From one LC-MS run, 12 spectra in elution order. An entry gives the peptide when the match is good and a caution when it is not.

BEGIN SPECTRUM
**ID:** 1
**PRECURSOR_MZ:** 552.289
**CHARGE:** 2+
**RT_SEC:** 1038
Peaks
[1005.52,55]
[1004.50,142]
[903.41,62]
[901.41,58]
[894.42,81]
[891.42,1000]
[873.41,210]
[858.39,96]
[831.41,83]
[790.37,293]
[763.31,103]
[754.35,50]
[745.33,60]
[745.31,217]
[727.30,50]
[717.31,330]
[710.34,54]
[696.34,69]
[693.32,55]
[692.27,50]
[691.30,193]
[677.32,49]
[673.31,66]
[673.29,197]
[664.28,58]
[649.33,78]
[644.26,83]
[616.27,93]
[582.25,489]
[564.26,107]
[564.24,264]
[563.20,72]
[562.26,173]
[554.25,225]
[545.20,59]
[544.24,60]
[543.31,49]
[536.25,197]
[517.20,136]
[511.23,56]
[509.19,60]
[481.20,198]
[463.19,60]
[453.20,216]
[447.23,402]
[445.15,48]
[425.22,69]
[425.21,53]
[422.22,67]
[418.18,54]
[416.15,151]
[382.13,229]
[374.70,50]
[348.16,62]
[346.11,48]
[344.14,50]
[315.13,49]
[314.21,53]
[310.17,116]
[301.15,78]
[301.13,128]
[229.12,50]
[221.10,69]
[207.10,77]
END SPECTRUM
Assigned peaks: 310.17 is y2, 314.21 is b3, 344.14 is internal VED, 382.13 is internal EDH, 416.15 is internal DHY, 447.23 is y3, 481.20 is internal VEDH, 544.24 is y4-18, 545.20 is internal EDHY, 562.26 is y4, 673.29 is y5-18, 691.30 is y5, 790.37 is y6, 873.41 is y7-18, 891.42 is y7, 1004.50 is y8
Shortlist:
* VITVEDHYK - 99%
Mods: none
Formula: C50H78N12O16
Backbone bonds with an ion: 7 of 8
Precursor neutral mass: 1102.563 Da
Residues the ladder does not order: Y8-K9

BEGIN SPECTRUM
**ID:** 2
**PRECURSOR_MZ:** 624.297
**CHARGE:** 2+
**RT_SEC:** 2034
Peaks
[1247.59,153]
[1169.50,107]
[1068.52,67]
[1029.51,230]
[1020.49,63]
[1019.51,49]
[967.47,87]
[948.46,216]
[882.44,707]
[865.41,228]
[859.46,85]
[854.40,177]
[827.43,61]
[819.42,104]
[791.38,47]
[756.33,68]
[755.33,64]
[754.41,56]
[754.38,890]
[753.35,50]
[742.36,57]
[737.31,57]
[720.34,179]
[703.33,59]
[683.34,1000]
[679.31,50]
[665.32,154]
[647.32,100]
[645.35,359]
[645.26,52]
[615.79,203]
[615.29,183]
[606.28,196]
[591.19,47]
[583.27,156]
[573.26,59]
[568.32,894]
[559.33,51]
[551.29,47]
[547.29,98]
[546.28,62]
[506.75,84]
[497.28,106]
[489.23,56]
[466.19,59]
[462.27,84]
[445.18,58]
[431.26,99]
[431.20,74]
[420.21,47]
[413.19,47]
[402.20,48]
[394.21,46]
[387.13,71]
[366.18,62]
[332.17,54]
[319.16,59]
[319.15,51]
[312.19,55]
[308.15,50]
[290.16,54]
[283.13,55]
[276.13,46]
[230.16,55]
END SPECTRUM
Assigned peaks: 276.13 is internal FQ, 394.21 is internal APQP, 497.28 is y4, 506.75 is y9-17(2+), 551.29 is y5-17, 568.32 is y5, 615.29 is prec-18(2+), 615.79 is prec-18(2+) iso1, 683.34 is y6, 754.38 is y7, 865.41 is y8-17, 882.44 is y8, 1029.51 is y9, 1247.59 is prec
Shortlist:
* SMFQADAPQPR - 99%
Mods: none
Formula: C53H82N16O17S
Backbone bonds with an ion: 6 of 10
Precursor neutral mass: 1246.579 Da
Residues the ladder does not order: S1-M2, P8-R11

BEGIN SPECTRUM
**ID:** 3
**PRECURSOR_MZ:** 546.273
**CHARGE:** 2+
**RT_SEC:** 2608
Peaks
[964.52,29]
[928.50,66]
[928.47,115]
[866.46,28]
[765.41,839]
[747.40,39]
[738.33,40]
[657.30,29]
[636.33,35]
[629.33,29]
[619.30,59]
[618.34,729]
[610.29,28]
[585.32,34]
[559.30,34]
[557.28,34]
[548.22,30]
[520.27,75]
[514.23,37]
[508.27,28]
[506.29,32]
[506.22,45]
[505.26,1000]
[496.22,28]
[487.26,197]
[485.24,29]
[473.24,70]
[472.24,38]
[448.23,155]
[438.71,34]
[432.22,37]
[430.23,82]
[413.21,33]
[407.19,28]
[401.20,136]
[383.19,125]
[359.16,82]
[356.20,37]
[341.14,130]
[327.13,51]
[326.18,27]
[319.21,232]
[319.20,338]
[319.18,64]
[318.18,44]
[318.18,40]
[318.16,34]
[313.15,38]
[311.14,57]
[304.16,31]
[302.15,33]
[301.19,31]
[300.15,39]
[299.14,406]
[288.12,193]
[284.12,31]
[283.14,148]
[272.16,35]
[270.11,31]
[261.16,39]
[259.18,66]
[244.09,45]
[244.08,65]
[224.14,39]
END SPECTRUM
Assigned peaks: 283.14 is internal YF-28, 288.12 is internal GET, 299.14 is a2, 300.15 is internal IGE, 301.19 is y3-18, 311.14 is internal YF, 319.20 is y3, 327.13 is b2, 359.16 is internal GETA, 401.20 is internal IGET, 430.23 is y4-18, 448.23 is y4, 505.26 is y5, 618.34 is y6, 747.40 is y7-18, 765.41 is y7, 928.47 is y8
Shortlist:
* YYFIGETAK - 99%
Mods: none
Formula: C53H74N10O15
Backbone bonds with an ion: 6 of 8
Precursor neutral mass: 1090.531 Da
Residues the ladder does not order: T7-K9

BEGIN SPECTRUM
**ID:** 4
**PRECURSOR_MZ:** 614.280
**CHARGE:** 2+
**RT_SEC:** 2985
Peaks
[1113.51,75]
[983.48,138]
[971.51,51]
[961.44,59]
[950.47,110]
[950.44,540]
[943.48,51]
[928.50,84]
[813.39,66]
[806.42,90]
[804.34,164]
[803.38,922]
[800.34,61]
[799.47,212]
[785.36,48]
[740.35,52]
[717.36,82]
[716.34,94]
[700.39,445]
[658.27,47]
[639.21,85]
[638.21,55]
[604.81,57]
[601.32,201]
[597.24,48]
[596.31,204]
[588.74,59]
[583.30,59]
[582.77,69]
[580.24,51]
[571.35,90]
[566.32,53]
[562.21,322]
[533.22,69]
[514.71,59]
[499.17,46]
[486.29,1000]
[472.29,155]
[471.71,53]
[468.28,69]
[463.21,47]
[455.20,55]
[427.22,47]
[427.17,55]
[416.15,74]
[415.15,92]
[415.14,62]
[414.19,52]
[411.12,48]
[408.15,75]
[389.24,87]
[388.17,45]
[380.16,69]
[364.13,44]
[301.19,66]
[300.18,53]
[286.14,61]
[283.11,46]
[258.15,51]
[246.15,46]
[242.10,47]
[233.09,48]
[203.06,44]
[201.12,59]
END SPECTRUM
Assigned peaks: 203.06 is internal SD, 389.24 is y3, 408.15 is b3-17, 415.14 is internal SDDP, 468.28 is y4-18, 486.29 is y4, 583.30 is y5-18, 601.32 is y5, 716.34 is y6, 785.36 is y7-18, 803.38 is y7, 950.44 is y8, 1113.51 is y9
Shortlist:
* NYFSDDPLEK - 99%
Mods: none
Formula: C55H78N12O20
Backbone bonds with an ion: 7 of 9
Precursor neutral mass: 1226.545 Da
Residues the ladder does not order: L8-K10

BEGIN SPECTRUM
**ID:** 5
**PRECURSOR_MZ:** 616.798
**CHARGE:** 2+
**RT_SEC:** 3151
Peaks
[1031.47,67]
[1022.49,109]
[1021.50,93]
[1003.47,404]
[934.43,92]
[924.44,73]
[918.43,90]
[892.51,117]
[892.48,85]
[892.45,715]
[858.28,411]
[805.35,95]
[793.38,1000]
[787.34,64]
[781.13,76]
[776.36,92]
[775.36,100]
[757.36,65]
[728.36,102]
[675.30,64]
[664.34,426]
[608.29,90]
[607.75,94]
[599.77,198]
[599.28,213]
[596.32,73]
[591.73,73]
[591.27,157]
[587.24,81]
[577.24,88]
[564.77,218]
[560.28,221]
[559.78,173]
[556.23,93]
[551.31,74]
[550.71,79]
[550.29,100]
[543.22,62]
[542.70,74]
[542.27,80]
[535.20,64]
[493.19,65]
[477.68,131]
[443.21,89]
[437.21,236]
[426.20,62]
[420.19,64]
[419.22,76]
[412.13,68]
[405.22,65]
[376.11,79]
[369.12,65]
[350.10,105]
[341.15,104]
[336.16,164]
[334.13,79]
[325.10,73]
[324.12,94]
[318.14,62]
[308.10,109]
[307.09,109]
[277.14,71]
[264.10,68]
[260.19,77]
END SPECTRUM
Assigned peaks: 324.12 is b3-17, 341.15 is b3, 437.21 is y3, 550.29 is y4, 559.78 is y9(2+), 560.28 is y9(2+) iso1, 664.34 is y5, 776.36 is y6-17, 793.38 is y6, 892.45 is y7, 1021.50 is y8
Shortlist:
* NPEVENLFDR - 99%
Mods: none
Formula: C53H81N15O19
Backbone bonds with an ion: 7 of 9
Precursor neutral mass: 1231.581 Da
Residues the ladder does not order: F8-R10

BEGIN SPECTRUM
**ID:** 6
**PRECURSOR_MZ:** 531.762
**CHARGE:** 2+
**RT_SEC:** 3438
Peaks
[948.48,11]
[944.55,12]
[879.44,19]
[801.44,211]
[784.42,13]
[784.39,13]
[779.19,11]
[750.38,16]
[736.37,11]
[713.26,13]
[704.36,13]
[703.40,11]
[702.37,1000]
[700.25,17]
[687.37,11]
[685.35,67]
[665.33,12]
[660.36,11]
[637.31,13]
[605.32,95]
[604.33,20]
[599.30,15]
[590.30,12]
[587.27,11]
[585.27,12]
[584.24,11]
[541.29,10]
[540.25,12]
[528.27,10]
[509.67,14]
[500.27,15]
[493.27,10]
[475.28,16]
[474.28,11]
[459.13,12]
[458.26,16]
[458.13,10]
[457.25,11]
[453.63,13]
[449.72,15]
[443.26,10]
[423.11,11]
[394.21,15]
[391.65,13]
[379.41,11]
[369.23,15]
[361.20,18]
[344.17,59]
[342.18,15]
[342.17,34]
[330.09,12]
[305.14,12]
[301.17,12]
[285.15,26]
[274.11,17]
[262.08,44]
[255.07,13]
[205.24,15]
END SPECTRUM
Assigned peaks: 262.08 is b2, 342.18 is internal PMI, 344.17 is y2-17, 361.20 is y2, 457.25 is y3-17, 474.28 is y3, 528.27 is internal PMIW, 605.32 is y4, 685.35 is y5-17, 702.37 is y5, 784.42 is y6-17, 801.44 is y6
Shortlist:
* TC[+57.0215]VPMIWR - 99%
Mods: carbamidomethylation on C2
Formula: C47H75N13O11S2
Backbone bonds with an ion: 5 of 7
Precursor neutral mass: 1061.509 Da
Residues the ladder does not order: T1-C2, W7-R8

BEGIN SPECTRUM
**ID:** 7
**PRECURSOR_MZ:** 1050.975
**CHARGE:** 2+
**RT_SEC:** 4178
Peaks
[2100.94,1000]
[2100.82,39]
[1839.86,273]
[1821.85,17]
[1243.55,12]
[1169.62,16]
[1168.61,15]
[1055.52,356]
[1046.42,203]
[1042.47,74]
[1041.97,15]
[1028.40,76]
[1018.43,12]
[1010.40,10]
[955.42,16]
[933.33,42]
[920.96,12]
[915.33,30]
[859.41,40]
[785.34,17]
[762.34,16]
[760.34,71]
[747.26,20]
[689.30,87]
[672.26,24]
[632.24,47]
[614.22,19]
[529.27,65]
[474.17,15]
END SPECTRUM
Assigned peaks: 474.17 is b4, 529.27 is y5, 614.22 is b6-18, 632.24 is b6, 672.26 is internal PDGTDW, 689.30 is y6, 747.26 is b7, 760.34 is y7, 859.41 is y8, 915.33 is b8-18, 933.33 is b8, 1018.43 is a9, 1028.40 is b9-18, 1041.97 is prec-18(2+), 1042.47 is prec-17(2+), 1046.42 is b9, 1055.52 is y10, 1168.61 is y11, 1169.62 is y11 iso1, 1821.85 is y17-18, 1839.86 is y17, 2100.94 is prec
Shortlist:
* C[+57.0215]TPDGTDWIPVVAC[+57.0215]PNGNK - 99%
Mods: carbamidomethylation on C1 and carbamidomethylation on C14
Formula: C89H137N25O30S2
Backbone bonds with an ion: 10 of 18
Precursor neutral mass: 2099.935 Da
Residues the ladder does not order: C1-T2, P3-D4, G5-T6, P10-V11, P15-K19

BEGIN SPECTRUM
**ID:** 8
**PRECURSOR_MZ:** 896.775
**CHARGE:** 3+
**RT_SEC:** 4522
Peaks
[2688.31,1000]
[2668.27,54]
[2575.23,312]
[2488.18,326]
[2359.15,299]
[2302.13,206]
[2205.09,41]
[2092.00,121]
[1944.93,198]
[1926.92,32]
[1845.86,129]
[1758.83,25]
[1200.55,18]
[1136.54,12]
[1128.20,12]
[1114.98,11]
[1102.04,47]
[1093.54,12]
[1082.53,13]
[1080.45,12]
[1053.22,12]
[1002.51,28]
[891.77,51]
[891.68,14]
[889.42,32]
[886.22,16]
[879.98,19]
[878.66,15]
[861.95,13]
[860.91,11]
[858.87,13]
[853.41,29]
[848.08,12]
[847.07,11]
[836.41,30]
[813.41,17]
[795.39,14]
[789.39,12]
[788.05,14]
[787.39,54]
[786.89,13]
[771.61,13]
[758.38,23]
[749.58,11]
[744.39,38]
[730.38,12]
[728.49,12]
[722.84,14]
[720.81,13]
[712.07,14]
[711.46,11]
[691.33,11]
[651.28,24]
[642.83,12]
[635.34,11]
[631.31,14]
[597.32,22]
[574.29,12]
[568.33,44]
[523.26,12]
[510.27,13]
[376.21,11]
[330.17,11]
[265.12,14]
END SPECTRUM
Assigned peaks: 330.17 is b3, 597.32 is b6, 722.84 is y13(2+), 744.39 is b7, 836.41 is y15(2+), 889.42 is y8, 1002.51 is y9, 1758.83 is y16, 1845.86 is y17, 1926.92 is y18-18, 1944.93 is y18, 2092.00 is y19, 2205.09 is y20, 2302.13 is y21, 2359.15 is y22, 2488.18 is y23, 2575.23 is y24, 2688.31 is prec
Shortlist:
* ISEGPLFVSSVQHMSSIEINEEGAK - 99%
Mods: none
Formula: C116H186N30O41S
Backbone bonds with an ion: 13 of 24
Precursor neutral mass: 2687.303 Da
Residues the ladder does not order: V11-Q12, H13-S16, E18-K25

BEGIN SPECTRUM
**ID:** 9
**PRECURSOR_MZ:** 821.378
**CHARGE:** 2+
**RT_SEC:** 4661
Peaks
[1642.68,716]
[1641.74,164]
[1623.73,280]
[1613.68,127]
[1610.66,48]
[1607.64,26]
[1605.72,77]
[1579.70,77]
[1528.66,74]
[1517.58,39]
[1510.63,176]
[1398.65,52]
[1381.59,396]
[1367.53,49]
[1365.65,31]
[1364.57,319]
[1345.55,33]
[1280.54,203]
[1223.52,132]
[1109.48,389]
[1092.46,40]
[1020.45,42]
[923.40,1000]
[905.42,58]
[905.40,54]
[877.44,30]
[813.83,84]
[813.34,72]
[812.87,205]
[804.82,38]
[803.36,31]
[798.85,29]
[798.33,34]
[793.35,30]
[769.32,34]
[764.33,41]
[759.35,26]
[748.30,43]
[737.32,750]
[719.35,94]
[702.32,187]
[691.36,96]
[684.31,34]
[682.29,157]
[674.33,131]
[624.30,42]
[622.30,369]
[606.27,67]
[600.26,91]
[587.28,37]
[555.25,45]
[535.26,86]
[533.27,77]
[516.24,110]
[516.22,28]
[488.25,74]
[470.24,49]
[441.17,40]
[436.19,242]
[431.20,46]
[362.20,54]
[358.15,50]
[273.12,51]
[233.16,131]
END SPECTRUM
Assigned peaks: 233.16 is a2, 273.12 is internal TGN, 362.20 is b3, 436.19 is y3, 516.24 is b5-17, 533.27 is b5, 535.26 is y4, 555.25 is y8(2+), 622.30 is y5, 682.29 is y11-18(2+), 691.36 is a6, 702.32 is b6-17, 719.35 is b6, 737.32 is y6, 812.87 is prec-17(2+), 877.44 is a7, 905.40 is y7-18, 905.42 is b7, 923.40 is y7, 1020.45 is b8, 1092.46 is y8-17, 1109.48 is y8, 1223.52 is y9, 1280.54 is y10, 1364.57 is y11-17, 1381.59 is y11, 1510.63 is y12-18, 1528.66 is y12, 1641.74 is prec
Shortlist:
* LFTGNWWDSVTC[+57.0215]R - 99%
Mods: carbamidomethylation on C12
Formula: C74H104N20O21S
Backbone bonds with an ion: 10 of 12
Precursor neutral mass: 1640.741 Da
Residues the ladder does not order: T11-R13

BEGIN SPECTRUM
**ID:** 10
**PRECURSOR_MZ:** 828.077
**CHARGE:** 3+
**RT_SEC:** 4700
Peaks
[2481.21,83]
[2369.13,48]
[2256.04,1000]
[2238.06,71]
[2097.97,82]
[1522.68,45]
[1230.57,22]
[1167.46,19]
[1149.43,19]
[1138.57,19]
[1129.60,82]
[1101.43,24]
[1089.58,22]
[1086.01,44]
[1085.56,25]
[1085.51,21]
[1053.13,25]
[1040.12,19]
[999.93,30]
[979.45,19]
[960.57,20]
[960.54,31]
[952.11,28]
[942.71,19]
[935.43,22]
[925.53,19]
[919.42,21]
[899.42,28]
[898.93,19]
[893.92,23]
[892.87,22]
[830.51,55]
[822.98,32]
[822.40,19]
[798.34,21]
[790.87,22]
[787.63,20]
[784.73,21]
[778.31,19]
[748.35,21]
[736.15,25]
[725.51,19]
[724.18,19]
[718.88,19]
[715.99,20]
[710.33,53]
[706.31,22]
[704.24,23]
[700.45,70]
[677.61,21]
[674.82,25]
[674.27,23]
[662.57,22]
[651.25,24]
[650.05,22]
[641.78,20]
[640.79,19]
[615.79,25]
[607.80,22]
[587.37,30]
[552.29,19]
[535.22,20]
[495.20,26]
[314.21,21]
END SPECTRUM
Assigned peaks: 314.21 is b3, 587.37 is y5, 615.79 is b11(2+), 700.45 is y6, 822.40 is prec-17(3+), 960.54 is y8, 1089.58 is y9, 1230.57 is b11, 1522.68 is b13, 2097.97 is y17, 2256.04 is y19, 2369.13 is y20
Shortlist:
* LISASQSHYDQYEMEIVEVIK - 90%
Mods: none
Formula: C110H172N26O37S
Backbone bonds with an ion: 9 of 20
Precursor neutral mass: 2481.209 Da
Residues the ladder does not order: S5-Q11, M14-E15, V17-K21

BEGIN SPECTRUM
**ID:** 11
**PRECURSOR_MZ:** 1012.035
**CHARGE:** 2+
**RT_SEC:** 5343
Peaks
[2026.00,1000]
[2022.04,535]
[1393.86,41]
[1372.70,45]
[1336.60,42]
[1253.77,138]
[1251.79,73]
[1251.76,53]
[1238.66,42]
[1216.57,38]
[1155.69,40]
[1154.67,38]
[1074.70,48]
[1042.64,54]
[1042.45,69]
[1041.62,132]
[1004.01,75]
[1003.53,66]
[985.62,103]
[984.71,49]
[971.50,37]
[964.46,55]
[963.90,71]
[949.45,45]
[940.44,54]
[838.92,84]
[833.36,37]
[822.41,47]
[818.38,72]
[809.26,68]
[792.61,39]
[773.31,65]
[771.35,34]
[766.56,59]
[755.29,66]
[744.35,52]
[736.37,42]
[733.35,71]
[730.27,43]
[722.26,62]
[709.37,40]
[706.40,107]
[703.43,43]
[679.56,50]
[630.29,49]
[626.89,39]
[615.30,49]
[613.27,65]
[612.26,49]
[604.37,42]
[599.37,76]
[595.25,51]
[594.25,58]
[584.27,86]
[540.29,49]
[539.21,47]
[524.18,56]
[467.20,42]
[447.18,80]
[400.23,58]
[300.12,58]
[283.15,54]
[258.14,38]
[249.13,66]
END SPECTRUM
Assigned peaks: 249.13 is b2, 447.18 is b4-18, 584.27 is a5, 594.25 is b5-18, 604.37 is y6, 612.26 is b5, 703.43 is y7, 706.40 is y14(2+), 1003.53 is prec-17(2+), 1041.62 is y11, 1251.76 is y13
Shortlist:
* TFDTFC[+57.0215]PLGPALVTTAALK - 90%
Mods: carbamidomethylation on C6
Formula: C93H147N21O27S
Backbone bonds with an ion: 6 of 18
Precursor neutral mass: 2022.055 Da
Residues the ladder does not order: T1-F2, D3-F5, P7-L8, G9-L12, T14-K19

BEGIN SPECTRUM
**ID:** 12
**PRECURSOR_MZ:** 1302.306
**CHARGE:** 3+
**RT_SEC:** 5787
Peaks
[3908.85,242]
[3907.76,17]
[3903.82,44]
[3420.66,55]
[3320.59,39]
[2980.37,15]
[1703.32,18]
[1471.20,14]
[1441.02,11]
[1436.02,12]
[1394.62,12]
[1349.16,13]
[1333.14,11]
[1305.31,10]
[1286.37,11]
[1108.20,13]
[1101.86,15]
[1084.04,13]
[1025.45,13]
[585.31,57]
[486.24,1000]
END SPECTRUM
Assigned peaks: 486.24 is y4, 585.31 is y5, 1025.45 is y17-17(2+), 1703.32 is y29-18(2+), 3320.59 is b29
Shortlist:
* [-17.0265]-QSLAVQDLKPAVVEVYDYYKPSDSFETTYVPPC[+57.0215]L - 60%
Precursor neutral mass: 3903.896 Da

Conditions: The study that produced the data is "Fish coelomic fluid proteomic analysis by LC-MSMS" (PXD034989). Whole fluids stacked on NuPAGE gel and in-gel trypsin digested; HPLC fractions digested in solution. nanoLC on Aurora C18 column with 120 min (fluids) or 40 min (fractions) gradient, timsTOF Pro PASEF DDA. Digestion enzyme: trypsin. Spectrometer: timsTOF Pro.